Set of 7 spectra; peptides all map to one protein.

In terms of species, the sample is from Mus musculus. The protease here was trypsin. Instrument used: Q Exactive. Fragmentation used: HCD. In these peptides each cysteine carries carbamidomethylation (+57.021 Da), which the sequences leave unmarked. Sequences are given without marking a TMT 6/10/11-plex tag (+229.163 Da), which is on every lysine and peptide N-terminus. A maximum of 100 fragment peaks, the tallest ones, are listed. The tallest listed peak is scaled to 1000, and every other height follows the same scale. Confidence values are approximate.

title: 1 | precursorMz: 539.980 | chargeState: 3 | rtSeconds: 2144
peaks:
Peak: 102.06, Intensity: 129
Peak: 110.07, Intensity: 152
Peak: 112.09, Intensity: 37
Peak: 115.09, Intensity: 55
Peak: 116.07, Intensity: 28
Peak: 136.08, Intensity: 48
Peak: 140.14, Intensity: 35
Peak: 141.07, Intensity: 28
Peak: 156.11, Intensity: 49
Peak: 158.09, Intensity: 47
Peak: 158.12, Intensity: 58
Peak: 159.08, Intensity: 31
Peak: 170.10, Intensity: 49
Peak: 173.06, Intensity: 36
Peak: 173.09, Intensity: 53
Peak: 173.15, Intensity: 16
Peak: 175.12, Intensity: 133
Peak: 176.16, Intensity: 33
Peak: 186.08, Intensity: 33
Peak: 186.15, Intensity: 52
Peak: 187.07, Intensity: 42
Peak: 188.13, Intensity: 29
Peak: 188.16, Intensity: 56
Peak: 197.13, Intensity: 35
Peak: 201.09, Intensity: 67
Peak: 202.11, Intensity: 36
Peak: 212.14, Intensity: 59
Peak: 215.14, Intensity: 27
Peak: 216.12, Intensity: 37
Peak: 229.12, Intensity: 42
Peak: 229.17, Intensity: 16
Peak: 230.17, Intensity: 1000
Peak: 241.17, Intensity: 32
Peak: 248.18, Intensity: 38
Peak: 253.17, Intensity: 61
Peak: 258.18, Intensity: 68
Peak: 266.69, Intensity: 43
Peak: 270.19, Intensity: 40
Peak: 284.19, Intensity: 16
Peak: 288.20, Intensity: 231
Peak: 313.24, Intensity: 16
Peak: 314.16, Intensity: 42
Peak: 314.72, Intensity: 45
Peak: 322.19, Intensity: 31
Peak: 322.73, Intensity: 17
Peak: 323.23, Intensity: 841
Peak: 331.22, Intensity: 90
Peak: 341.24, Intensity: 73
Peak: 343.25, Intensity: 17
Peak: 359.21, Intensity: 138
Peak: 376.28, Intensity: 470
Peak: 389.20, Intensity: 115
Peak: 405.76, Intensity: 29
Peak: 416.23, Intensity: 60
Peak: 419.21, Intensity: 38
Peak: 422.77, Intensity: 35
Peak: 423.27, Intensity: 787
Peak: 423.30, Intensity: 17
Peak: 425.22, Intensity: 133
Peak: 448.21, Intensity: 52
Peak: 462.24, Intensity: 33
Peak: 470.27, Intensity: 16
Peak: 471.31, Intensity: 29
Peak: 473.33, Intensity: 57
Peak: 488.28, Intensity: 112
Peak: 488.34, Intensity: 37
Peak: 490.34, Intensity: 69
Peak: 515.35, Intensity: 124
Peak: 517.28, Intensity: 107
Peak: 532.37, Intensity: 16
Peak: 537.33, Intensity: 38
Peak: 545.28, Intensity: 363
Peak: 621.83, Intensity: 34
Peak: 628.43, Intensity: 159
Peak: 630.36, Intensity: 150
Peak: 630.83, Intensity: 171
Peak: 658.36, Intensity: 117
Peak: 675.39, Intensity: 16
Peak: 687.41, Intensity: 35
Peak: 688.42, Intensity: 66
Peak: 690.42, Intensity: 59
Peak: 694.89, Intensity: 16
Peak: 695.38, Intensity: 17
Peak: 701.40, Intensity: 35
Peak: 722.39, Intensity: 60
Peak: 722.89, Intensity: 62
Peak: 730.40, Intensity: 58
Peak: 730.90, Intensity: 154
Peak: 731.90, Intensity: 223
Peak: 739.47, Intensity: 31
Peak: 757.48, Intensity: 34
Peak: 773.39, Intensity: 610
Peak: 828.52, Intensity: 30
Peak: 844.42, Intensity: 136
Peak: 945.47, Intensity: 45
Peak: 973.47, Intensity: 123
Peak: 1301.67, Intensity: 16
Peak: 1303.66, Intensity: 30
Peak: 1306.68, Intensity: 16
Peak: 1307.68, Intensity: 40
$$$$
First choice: EGELDAELRK
Conf.: almost certain, 99%
Annotation:
230.17 intact tag
323.23 y3++
423.27 y5++
773.39 b5
376.28 y1
545.28 b3
628.43 y3-NH3
630.36 y9++
359.21 b1
844.42 b6
102.06 imm. E
515.35 y2-NH3
973.47 b7
658.36 b4
517.28 a3
331.22 a1
258.18 y2-NH3++
201.09 int. AE
416.23 b2
173.09 int. AE-CO
314.72 y3-NH3++
945.47 a7
266.69 y2++
187.07 int. GE
229.12 int. LD
270.19 int. LR
537.33 y7++
112.09 imm. R-NH3
621.83 b9++
757.48 y4-NH3
159.08 int. GE-CO
828.52 y5-NH3
470.27 int. AELR

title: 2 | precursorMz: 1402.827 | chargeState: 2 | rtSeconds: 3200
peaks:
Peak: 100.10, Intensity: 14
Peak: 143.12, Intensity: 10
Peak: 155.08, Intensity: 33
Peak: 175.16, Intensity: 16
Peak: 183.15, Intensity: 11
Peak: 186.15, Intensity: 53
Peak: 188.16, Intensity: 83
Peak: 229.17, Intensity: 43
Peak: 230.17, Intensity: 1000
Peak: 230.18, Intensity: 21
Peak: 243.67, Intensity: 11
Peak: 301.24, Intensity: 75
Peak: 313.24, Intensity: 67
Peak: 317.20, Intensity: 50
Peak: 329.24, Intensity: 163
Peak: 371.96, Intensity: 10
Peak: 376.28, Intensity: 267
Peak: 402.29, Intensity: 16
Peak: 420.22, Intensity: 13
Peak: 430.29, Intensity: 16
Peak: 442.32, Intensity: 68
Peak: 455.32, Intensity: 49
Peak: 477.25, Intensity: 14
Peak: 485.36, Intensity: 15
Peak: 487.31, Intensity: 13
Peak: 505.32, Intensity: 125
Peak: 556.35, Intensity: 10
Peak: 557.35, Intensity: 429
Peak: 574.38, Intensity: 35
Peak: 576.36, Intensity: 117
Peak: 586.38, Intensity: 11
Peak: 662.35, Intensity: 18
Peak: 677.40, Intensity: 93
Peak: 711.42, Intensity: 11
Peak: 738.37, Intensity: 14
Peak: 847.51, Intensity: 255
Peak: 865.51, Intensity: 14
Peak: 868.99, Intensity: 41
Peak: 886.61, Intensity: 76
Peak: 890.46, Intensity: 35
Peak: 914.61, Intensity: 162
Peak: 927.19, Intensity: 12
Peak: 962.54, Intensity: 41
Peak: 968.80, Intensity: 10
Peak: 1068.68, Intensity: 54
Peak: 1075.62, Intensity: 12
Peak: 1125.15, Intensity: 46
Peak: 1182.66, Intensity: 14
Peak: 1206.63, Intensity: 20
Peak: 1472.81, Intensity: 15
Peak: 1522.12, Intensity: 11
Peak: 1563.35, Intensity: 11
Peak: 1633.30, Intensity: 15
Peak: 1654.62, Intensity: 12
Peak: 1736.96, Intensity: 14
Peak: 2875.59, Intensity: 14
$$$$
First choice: VLDKPGPPAGPLEIN[Deamidated]GLTAEK
Conf.: almost certain, 99%
Annotation:
230.17 intact tag
557.35 b3
376.28 y1
847.51 y6
329.24 b1
914.61 b4
505.32 y2
576.36 y3
677.40 y4
886.61 a4
301.24 a1
442.32 b2
1068.68 b6
455.32 int. KP
962.54 y7
868.99 y15++
155.08 int. PG
865.51 b13++
1736.96 y15
477.25 int. PGPPAG
420.22 int. PGPPA
487.31 y2-H2O
1075.62 y8
586.38 int. LDK

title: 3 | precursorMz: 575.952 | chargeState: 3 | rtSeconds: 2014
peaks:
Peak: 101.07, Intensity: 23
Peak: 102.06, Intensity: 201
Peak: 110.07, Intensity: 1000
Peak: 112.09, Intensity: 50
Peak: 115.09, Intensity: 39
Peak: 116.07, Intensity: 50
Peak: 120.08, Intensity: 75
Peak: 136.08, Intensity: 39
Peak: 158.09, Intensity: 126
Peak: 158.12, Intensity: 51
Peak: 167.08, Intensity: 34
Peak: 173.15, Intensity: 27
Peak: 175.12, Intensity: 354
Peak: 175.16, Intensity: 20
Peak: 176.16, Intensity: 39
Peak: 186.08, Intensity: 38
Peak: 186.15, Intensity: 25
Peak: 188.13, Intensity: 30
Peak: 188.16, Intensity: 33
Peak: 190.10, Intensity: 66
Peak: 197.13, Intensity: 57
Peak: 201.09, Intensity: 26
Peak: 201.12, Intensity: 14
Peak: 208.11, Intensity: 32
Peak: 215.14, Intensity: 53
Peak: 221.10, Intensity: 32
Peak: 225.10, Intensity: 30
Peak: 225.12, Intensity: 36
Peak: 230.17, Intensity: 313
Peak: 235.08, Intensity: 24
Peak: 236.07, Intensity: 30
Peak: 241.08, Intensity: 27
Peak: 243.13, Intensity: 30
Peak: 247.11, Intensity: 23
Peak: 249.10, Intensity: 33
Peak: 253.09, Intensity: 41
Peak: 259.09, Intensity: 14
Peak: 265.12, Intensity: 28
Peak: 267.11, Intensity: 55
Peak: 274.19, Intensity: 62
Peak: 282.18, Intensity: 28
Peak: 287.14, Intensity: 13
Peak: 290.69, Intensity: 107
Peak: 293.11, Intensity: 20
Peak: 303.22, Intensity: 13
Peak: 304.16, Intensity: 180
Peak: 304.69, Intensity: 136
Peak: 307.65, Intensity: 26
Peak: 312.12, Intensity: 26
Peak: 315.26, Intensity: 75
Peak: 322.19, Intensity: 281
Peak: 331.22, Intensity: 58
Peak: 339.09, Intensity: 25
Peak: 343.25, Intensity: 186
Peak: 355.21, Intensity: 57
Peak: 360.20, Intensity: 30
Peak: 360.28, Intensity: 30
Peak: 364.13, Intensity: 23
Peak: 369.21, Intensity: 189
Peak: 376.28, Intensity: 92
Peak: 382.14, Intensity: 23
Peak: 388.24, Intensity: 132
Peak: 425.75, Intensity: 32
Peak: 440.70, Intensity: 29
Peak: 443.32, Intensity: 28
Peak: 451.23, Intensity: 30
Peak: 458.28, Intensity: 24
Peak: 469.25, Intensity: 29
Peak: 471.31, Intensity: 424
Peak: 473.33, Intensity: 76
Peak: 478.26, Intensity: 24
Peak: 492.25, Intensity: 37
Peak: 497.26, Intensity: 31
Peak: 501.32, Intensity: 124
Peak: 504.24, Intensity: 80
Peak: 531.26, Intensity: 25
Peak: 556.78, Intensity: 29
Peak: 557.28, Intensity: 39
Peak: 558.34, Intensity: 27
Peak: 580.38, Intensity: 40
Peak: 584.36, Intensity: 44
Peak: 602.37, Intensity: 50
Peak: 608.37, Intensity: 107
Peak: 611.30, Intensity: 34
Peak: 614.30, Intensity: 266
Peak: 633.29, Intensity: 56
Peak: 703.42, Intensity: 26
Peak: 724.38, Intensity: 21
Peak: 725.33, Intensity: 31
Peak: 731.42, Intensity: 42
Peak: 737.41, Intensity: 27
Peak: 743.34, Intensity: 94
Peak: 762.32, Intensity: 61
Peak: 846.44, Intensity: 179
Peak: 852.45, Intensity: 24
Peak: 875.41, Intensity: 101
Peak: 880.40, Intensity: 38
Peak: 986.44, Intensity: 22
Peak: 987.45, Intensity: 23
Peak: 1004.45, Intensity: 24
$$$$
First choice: TGLTEDHEYEFR
Conf.: highly likely, 90%
Annotation:
110.07 imm. H
175.12 y1
230.17 intact tag
322.19 y2
614.30 y4
102.06 imm. E
846.44 b6
388.24 b2
158.09 y1-NH3
501.32 b3
743.34 y5
473.33 a3
120.08 imm. F
331.22 b1
197.13 int. LT-H2O
267.11 int. HE
215.14 int. LT
112.09 imm. R-NH3
602.37 b4
584.36 b4-H2O
731.42 b5
253.09 int. DH
136.08 imm. Y
557.28 b8++ isotope
880.40 y6
492.25 b7++
249.10 int. HE-H2O
725.33 y5-H2O
225.10 int. DH-CO
451.23 y3
556.78 b8++
440.70 y6++
265.12 int. EY-CO
307.65 y4++
703.42 a5
382.14 int. EDH
364.13 int. EDH-H2O
293.11 int. EY
303.22 a1

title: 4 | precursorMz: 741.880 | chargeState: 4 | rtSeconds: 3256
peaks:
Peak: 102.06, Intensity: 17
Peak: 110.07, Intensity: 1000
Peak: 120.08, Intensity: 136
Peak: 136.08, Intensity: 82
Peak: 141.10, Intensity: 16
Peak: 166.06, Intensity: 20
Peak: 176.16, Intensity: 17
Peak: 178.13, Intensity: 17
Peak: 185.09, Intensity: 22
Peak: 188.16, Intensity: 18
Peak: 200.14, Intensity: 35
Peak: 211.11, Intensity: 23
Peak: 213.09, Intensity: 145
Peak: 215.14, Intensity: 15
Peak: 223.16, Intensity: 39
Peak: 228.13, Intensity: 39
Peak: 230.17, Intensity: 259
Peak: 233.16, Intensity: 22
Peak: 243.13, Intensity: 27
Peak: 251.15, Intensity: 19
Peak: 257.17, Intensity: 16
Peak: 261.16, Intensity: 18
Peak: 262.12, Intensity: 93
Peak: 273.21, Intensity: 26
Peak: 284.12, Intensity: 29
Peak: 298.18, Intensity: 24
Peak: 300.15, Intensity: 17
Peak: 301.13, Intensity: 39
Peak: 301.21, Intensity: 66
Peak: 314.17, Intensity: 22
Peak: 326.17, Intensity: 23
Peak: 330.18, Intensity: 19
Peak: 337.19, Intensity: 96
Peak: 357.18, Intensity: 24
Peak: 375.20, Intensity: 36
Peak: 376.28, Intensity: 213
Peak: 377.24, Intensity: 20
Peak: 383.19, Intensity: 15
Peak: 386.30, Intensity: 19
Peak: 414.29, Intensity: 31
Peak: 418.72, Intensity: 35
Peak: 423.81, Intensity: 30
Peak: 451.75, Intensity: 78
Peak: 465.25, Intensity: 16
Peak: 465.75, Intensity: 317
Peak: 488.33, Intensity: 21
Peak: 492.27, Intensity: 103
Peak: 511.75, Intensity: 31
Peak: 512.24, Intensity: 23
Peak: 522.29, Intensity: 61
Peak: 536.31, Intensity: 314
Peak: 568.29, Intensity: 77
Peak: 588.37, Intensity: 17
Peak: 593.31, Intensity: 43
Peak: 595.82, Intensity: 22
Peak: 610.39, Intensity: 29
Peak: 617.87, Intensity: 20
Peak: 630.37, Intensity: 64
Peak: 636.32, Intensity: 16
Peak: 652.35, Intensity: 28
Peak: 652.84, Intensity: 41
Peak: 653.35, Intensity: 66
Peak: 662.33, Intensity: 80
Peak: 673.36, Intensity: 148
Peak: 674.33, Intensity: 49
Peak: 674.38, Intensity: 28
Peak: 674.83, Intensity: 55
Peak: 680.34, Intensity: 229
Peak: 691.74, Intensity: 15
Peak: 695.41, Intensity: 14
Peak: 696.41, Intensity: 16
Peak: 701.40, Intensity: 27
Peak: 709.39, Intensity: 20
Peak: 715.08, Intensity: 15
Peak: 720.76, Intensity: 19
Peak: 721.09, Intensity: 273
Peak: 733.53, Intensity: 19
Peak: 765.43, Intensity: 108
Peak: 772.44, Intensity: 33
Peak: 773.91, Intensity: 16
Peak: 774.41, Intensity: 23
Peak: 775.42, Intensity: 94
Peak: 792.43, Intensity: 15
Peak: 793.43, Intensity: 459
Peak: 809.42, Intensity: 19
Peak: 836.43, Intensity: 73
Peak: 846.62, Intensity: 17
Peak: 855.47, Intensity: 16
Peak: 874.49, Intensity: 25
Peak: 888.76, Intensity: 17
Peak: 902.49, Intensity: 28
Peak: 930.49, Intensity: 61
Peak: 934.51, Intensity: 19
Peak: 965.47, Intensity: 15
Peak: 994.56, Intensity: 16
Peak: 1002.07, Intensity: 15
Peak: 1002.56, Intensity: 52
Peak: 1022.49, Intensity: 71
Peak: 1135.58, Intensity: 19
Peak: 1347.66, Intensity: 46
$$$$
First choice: FDTSLHIFNLEAPDIGEYHCK
Conf.: almost certain, 99%
Annotation:
110.07 imm. H
793.43 b5
465.75 b6++
536.31 y2
230.17 intact tag
680.34 b4
376.28 y1
673.36 y3
213.09 int. PD
120.08 imm. F
765.43 a5
492.27 b2
337.19 y3++
775.42 b5-H2O
262.12 int. FN
136.08 imm. Y
662.33 b4-H2O
568.29 y7++
836.43 y4
1022.49 y6
930.49 b6
522.29 b7++
674.83 y9++ isotope
674.33 y9++
1347.66 y9
593.31 b3
652.84 b9++
301.13 int. YH
228.13 int. NL
223.16 int. LH-CO
375.20 int. IFN
200.14 int. NL-CO
418.72 y4++
511.75 y6++
284.12 int. APD
652.35 a4
902.49 a6
243.13 int. LE
357.18 int. NLE
326.17 int. PDI
774.41 b11++ isotope
314.17 int. LEA
595.82 b8++
233.16 int. IF-CO
185.09 int. PD-CO
709.39 b10++
377.24 b1
809.42 b12++
251.15 int. LH
1135.58 y7
261.16 int. IF
102.06 imm. E
300.15 int. IGE
773.91 b11++
383.19 int. PDIG
965.47 y5
215.14 int. LE-CO

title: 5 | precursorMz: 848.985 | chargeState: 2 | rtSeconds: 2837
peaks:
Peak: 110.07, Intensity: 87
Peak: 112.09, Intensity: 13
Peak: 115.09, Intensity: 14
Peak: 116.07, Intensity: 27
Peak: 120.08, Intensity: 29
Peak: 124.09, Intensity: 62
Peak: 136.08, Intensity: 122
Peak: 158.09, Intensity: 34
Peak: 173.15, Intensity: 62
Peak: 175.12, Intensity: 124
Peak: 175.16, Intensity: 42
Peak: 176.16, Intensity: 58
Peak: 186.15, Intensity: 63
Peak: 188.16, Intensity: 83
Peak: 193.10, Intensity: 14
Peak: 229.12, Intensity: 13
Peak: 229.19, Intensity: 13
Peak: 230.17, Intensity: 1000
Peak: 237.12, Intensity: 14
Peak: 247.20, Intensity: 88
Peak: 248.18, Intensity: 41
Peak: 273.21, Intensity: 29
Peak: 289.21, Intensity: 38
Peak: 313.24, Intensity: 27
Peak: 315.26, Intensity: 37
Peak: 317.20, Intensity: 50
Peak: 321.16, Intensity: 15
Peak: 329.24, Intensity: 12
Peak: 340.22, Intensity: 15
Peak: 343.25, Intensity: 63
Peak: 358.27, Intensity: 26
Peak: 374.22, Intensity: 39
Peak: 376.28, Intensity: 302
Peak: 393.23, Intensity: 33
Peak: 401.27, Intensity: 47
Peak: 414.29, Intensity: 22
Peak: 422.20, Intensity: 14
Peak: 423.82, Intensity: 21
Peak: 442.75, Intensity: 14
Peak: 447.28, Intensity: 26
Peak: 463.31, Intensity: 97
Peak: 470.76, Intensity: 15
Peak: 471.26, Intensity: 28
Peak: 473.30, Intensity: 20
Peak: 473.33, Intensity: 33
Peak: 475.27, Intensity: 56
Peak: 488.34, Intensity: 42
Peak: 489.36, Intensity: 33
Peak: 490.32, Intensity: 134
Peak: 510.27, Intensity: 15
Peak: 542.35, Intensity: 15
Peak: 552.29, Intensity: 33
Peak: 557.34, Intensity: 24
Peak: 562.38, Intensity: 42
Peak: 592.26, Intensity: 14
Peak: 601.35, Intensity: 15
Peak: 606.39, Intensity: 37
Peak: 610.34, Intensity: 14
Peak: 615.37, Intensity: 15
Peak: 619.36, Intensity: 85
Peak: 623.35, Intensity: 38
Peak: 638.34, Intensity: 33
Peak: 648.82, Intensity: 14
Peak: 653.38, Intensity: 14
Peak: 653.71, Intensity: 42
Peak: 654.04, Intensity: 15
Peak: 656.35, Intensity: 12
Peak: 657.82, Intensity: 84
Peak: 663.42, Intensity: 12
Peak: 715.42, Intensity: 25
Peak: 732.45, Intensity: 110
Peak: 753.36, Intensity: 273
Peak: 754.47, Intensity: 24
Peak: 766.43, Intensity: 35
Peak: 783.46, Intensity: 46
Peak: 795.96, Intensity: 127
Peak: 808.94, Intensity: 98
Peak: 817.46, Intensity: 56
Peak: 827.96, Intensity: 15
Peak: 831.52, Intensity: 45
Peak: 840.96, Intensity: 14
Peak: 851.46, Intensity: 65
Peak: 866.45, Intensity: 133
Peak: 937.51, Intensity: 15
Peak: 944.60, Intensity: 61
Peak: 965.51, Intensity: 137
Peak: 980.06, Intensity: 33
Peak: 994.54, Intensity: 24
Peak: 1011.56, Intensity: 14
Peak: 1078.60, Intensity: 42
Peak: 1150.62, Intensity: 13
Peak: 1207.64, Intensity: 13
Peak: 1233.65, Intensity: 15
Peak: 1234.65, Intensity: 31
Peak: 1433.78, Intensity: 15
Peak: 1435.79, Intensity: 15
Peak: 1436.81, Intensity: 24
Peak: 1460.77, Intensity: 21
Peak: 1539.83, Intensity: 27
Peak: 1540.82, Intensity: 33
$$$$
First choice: SGTYDLVLENK
Conf.: almost certain, 99%
Annotation:
230.17 intact tag
376.28 y1
753.36 b5
965.51 b7
490.32 y2
866.45 b6
136.08 imm. Y
732.45 y4
619.36 y3
944.60 y6
475.27 b3
317.20 b1
831.52 y5
1078.60 b8
374.22 b2
289.21 a1
638.34 b4
358.27 y1-H2O
447.28 a3
715.42 y4-NH3
473.30 y2-NH3
937.51 a7
601.35 y3-H2O
610.34 a4
1207.64 b9

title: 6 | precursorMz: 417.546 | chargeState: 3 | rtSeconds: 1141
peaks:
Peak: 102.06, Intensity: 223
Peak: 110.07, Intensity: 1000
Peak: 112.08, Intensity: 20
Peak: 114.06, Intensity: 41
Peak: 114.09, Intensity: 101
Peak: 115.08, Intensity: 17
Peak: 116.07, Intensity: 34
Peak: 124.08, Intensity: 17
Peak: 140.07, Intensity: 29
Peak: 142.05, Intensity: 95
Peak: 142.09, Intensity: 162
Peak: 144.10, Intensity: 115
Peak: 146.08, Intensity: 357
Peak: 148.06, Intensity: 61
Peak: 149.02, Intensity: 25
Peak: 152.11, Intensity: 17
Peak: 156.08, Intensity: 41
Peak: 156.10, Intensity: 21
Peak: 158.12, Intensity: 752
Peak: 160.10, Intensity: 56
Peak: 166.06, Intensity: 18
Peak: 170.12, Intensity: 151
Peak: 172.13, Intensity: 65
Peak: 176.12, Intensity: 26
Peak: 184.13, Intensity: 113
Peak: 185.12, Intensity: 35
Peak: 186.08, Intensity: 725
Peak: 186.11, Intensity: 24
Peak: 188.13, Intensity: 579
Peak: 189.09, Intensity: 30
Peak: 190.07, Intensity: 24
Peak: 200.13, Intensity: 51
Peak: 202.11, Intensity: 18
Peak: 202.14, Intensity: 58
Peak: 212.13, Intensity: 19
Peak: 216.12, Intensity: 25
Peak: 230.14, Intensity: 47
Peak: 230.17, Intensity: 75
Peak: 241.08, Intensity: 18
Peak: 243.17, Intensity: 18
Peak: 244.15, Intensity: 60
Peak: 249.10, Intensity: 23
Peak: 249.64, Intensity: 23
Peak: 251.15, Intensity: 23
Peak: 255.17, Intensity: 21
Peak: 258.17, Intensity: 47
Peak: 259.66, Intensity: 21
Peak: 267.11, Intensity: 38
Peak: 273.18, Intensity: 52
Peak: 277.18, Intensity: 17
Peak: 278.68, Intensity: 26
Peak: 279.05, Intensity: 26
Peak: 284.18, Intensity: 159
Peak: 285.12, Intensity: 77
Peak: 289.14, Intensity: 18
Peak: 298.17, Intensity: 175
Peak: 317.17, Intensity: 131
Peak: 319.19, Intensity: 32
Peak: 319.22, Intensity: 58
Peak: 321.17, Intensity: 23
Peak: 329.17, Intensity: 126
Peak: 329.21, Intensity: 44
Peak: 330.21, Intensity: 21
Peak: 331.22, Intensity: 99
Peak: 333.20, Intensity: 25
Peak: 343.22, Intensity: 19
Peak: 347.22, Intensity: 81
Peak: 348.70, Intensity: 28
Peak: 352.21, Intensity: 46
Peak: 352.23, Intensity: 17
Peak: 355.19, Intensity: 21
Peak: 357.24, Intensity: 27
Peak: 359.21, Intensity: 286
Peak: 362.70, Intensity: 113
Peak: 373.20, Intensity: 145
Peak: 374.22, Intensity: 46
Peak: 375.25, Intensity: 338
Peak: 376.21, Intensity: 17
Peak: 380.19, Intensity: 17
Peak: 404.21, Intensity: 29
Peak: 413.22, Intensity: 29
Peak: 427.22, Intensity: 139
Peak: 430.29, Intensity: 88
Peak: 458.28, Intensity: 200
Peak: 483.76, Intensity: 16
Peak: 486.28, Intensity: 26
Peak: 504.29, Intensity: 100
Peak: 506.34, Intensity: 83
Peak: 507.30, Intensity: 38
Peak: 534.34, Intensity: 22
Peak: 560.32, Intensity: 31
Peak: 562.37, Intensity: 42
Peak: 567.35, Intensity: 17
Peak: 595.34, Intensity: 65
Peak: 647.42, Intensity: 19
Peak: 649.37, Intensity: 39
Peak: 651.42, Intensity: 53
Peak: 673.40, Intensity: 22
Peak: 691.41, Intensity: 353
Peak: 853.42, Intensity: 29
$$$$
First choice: EVHEELHE
Conf.: almost certain, 98%
Annotation:
110.07 imm. H
359.21 b1
102.06 imm. E
458.28 b2
298.17 b3++
427.22 b5++
362.70 b4++
331.22 a1
430.29 a2
285.12 y2
230.17 intact tag
595.34 b3
148.06 y1
267.11 y2-H2O
853.42 b5
380.19 y3-H2O
567.35 a3
483.76 b6++

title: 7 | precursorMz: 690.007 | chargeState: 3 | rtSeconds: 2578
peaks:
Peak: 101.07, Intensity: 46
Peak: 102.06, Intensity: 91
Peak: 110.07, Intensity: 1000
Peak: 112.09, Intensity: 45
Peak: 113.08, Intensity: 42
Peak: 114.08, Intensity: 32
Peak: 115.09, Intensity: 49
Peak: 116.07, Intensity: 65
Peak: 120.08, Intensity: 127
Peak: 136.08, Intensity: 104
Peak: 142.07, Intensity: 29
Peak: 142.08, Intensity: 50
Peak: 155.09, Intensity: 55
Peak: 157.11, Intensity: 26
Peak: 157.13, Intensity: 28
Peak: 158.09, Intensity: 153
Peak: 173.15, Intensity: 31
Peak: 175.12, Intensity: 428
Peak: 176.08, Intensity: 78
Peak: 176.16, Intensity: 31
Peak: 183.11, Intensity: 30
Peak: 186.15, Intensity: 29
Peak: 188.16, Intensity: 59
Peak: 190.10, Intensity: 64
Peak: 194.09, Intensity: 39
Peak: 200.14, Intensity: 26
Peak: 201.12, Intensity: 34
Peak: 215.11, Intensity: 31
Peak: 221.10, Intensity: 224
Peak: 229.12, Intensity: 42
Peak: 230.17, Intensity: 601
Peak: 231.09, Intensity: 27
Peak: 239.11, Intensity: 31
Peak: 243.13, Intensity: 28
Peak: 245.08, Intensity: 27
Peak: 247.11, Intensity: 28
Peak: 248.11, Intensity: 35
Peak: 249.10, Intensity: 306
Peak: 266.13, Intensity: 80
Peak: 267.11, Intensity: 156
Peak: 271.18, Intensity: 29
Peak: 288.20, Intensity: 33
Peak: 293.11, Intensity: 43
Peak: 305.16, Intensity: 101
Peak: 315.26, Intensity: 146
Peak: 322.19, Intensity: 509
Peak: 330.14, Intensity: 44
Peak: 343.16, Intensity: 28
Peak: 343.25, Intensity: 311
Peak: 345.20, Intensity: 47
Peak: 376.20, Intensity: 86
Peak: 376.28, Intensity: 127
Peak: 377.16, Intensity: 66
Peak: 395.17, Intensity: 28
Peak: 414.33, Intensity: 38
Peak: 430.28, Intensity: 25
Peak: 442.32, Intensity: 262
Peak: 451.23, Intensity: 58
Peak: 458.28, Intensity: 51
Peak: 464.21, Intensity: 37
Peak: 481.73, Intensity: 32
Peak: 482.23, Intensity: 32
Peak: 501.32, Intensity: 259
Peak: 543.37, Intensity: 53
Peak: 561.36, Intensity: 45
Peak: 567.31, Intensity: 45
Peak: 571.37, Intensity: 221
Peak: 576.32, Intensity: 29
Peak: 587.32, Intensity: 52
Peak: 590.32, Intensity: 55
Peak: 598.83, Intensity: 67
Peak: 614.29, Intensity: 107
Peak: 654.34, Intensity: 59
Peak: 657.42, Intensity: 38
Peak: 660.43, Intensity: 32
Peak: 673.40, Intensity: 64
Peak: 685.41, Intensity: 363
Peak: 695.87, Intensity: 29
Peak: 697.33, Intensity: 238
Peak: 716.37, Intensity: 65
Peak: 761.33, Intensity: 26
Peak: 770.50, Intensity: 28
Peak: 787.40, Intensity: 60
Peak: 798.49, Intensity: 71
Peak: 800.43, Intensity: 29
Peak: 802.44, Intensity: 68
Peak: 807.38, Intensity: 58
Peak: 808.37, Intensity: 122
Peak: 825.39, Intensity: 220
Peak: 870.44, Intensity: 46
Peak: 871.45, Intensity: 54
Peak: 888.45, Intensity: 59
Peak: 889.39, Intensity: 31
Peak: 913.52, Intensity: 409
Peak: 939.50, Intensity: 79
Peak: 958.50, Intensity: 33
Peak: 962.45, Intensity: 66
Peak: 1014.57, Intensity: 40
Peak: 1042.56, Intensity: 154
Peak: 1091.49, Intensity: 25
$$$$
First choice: LVENLDEHQM[Oxidation]YEFR
Conf.: almost certain, 99%
Annotation:
110.07 imm. H
230.17 intact tag
322.19 y2
175.12 y1
913.52 b6
685.41 b4
343.25 b1
249.10 int. EH-H2O
442.32 b2
697.33 y5-CH4SO
571.37 b3
825.39 y6-CH4SO
267.11 int. EH
1042.56 b7
158.09 y1-NH3
315.26 a1
120.08 imm. F
614.29 y4
136.08 imm. Y
305.16 y2-NH3
102.06 imm. E
266.13 int. HQ
798.49 b5
962.45 y7-CH4SO
377.16 int. EHQ-H2O
654.34 b9++
451.23 y3
590.32 b8++
543.37 a3
101.07 imm. Q
112.09 imm. R-NH3
293.11 int. YE
229.12 int. VE
1014.57 a7
414.33 a2
657.42 a4
201.12 int. VE-CO
889.39 y6
239.11 int. EH-CO
770.50 a5
343.16 int. VEN
395.17 int. EHQ
245.08 int. DE
157.11 y1-H2O
761.33 y5
1091.49 y8-CH4SO

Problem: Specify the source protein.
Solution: Titin (Ttn, A2ASS6).